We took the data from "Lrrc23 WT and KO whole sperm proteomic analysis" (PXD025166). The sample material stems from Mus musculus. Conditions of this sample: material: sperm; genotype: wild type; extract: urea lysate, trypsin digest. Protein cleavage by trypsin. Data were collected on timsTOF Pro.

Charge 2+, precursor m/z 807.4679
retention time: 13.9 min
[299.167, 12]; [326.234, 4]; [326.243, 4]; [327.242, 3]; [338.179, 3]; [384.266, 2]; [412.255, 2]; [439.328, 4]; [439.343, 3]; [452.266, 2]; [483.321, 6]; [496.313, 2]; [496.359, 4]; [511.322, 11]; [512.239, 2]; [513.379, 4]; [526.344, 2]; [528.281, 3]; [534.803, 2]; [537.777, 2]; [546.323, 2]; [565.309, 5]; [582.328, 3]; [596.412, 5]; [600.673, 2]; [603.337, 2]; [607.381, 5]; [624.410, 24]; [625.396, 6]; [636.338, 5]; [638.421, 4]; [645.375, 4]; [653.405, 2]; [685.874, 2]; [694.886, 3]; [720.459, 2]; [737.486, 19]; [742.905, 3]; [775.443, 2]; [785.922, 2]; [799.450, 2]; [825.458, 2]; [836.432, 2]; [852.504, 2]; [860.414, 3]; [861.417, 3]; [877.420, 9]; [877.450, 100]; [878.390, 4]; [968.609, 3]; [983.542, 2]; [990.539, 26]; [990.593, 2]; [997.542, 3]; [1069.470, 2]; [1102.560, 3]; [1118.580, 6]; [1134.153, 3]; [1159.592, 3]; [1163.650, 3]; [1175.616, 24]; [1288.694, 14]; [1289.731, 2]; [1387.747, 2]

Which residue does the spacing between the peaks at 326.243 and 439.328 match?
With a residue mass of 113.084, leucine or isoleucine (L/I) matches the gap of 113.085.

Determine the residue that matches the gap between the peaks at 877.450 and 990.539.
The distance between the peaks is 113.089, which fits the residue mass of leucine or isoleucine (L/I), 113.084.

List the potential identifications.
ILVLGQIPNTNIYR
Probability: 99%

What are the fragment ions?
338.179 = y2, 565.309 = y4, 877.450 = y7, 990.539 = y8, 1118.580 = y9, 1175.616 = y10, 1288.694 = y11, 1387.747 = y12, 326.243 = b3, 439.328 = b4, 624.410 = b6, 737.486 = b7, 860.414 = y7-NH3, 636.338 = y11-NH3++, 685.874 = y12-NH3++, 607.381 = b6-NH3, 720.459 = b7-NH3, 596.412 = a6, 412.255 = LGQI internal, 861.417 = y7-NH3 isotope

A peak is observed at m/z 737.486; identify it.
The peak at m/z 737.486 is the ion b7, which here means the first 7 residues (ILVLGQI), charge 1+.

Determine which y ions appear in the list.
y2, y4, y7, y8, y9, y10, y11 and y12.

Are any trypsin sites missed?
Count: 0.